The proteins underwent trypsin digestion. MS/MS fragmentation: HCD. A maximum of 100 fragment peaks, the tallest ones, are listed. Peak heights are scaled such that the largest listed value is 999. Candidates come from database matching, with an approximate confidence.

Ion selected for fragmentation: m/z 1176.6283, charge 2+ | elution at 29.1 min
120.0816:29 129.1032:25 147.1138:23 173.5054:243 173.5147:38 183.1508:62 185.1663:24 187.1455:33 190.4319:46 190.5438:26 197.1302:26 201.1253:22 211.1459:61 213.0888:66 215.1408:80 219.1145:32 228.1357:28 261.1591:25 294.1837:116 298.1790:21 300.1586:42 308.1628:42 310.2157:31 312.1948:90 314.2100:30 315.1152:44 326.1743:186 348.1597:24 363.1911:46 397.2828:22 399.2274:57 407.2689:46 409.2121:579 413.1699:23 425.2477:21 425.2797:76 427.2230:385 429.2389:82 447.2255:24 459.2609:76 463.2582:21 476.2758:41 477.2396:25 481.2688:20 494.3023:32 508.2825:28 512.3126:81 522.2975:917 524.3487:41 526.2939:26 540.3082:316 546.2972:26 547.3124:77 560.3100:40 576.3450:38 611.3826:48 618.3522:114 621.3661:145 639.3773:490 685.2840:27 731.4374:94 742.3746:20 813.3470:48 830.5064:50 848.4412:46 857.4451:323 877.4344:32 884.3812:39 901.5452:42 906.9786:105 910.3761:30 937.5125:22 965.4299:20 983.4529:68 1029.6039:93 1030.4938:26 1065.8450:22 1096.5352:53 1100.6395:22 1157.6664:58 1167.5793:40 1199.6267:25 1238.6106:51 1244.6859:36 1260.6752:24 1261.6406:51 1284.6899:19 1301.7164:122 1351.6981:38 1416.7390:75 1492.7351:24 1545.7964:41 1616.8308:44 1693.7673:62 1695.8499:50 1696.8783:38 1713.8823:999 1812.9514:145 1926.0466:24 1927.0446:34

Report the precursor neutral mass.
The expression (m/z − 1.00728) × 2 evaluates to 2351.242 Da.

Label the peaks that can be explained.
y1 +K at 147.1138; y3 +SE at 363.1911; y4 +L at 476.2758; y5 +A at 547.3124; y6 +A at 618.3522; y7 +I at 731.4374; y8 +V at 830.5064; y9 +A at 901.5452; y11 +GA at 1029.6039; y12 +A at 1100.6395; y13 +G at 1157.6664; y14 +S at 1244.6859; y15 +G at 1301.7164; y16 +D at 1416.7390; y17 +E at 1545.7964; y18 +A at 1616.8308; y19 +P at 1713.8823; y19(2+) at 857.4451; y20 +V at 1812.9514; y20(2+) at 906.9786; y21 +I at 1926.0466; b2 +DP at 213.0888; b3 +I at 326.1743; b4 +T at 427.2230; b5 +I at 540.3082; b6 +V at 639.3773; y1-H2O at 129.1032; y15-NH3 at 1284.6899; y19-H2O(2+) at 848.4412; b3-H2O at 308.1628; b4-H2O at 409.2121; b5-H2O at 522.2975; b6-H2O at 621.3661; a3 at 298.1790; a4 at 399.2274; a5 at 512.3126; a6 at 611.3826; PI-CO internal at 183.1508; IT-CO internal at 187.1455; VP internal at 197.1302; LS internal at 201.1253; PI internal at 211.1459; IT internal at 215.1408; PIT-H2O internal at 294.1837; IVP internal at 310.2157; PIT internal at 312.1948; TIV internal at 314.2100; PAED internal at 413.1699; PITI internal at 425.2797; PITIV internal at 524.3487; y21 iso1 at 1927.0446

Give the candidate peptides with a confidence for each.
DPITIVPAEDGSGAGAAVIAALSEK - confident